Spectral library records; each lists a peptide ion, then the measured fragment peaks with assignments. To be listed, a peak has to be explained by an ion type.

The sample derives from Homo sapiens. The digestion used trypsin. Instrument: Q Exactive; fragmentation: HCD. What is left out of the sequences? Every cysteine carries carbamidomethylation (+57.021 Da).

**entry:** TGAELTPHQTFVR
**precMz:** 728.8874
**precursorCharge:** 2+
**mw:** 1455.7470
101.072 → 111 [immonium Q]
102.056 → 88 [immonium E]
110.072 → 214 [immonium H]
120.081 → 115 [immonium F]
159.077 → 193 [b2]
175.120 → 414 [y1]
212.104 → 235 [b3-H2O]
230.115 → 213 [b3]
359.158 → 219 [b4]
394.217 → 101 [y6(2+)]
442.742 → 184 [y7(2+)]
472.241 → 96 [b5]
522.311 → 69 [y4]
555.281 → 87 [b6-H2O]
650.364 → 87 [y5]
884.477 → 1000 [y7]
985.526 → 346 [y8]
1098.614 → 147 [y9]
Confidence: very high, 99%

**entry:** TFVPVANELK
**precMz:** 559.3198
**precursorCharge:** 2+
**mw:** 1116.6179
102.056 → 118 [immonium E]
120.081 → 693 [immonium F]
129.103 → 212 [y1-H2O]
130.087 → 69 [y1-NH3]
147.113 → 127 [y1]
221.129 → 949 [a2]
249.124 → 1000 [b2]
260.197 → 80 [y2]
268.166 → 100 [int. PVA]
385.725 → 273 [y7(2+)]
511.253 → 115 [int. PVANE]
574.324 → 137 [y5]
624.337 → 65 [int. PVANEL]
673.392 → 71 [y6]
770.443 → 668 [y7]
869.513 → 103 [y8]
Confidence: very high, 99%

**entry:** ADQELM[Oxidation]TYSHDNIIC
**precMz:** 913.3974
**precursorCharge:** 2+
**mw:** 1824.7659
101.072 → 215 [immonium Q]
110.072 → 95 [immonium H]
133.044 → 113 [immonium C(cam)]
136.076 → 149 [immonium Y]
179.049 → 1000 [y1]
187.072 → 103 [b2]
215.139 → 65 [int. EL-CO]
230.114 → 66 [int. QE-CO]
243.135 → 59 [int. EL]
244.094 → 89 [int. DQ]
258.109 → 137 [int. QE]
292.133 → 652 [y2]
315.130 → 136 [b3]
371.193 → 50 [int. QEL]
373.136 → 55 [int. DQE]
444.173 → 188 [b4]
454.170 → 63 [int. SHDN]
557.258 → 77 [b5]
702.274 → 63 [b12-H2O(2+)]
704.294 → 55 [b6]
711.282 → 148 [b12(2+)]
767.827 → 92 [b13(2+)]
858.378 → 63 [y7]
950.399 → 59 [b8-H2O]
1269.521 → 65 [y10]
1421.568 → 175 [b12]
1534.659 → 172 [b13]
Confidence: very high, 99%

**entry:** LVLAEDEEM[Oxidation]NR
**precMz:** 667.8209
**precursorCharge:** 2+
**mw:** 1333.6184
102.056 → 112 [immonium E]
157.134 → 192 [int. LA-CO]
158.093 → 61 [y1-NH3]
175.120 → 245 [y1]
185.130 → 292 [int. LA]
185.165 → 995 [a2]
201.088 → 65 [int. AE]
213.160 → 1000 [b2]
284.198 → 60 [int. VLA]
289.163 → 57 [y2]
314.171 → 72 [int. LAE]
326.245 → 206 [b3]
436.194 → 56 [y3]
561.740 → 52 [y9(2+)]
565.240 → 87 [y4]
630.290 → 196 [y5-CH4SO]
694.284 → 124 [y5]
745.308 → 86 [y6-CH4SO]
809.311 → 212 [y6]
874.352 → 136 [y7-CH4SO]
938.353 → 296 [y7]
945.392 → 213 [y8-CH4SO]
1009.392 → 413 [y8]
1058.476 → 240 [y9-CH4SO]
1122.477 → 325 [y9]
Confidence: very high, 99%

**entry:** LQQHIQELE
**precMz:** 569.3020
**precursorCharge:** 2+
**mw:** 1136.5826
101.072 → 240 [immonium Q]
102.056 → 475 [immonium E]
110.072 → 341 [immonium H]
130.050 → 306 [y1-H2O]
148.061 → 1000 [y1]
225.123 → 194 [b2-NH3]
242.150 → 302 [b2]
243.134 → 126 [y2-H2O]
261.145 → 353 [y2]
374.711 → 145 [b6(2+)]
379.210 → 114 [int. QHI]
430.718 → 91 [b7-NH3(2+)]
439.232 → 226 [b7(2+)]
479.273 → 116 [a4]
490.243 → 94 [b4-NH3]
507.269 → 302 [b4]
592.360 → 109 [a5]
620.356 → 296 [b5]
748.419 → 240 [b6]
849.457 → 102 [a7]
860.438 → 140 [b7-NH3]
877.455 → 717 [b7]
Confidence: very high, 99%